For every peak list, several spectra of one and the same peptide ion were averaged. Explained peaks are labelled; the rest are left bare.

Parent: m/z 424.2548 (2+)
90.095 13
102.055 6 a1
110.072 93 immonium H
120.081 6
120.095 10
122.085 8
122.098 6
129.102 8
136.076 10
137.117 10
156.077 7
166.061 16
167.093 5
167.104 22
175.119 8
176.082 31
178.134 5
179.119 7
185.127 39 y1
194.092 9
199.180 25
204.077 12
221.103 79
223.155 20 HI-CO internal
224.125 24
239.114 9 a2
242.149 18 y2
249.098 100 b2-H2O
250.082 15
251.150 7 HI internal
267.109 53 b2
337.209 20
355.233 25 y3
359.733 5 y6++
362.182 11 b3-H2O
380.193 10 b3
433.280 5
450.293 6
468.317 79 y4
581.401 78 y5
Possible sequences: {"EHILLGR[+10.0083]": 0.99}
Formula: C31[13C]6H64N8[15N]4O10 | Monoisotopic mass: 846.4951 Da | Order not fixed by the main ion series: none

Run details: The material is from Escherichia coli. Fragmentation type: HCD.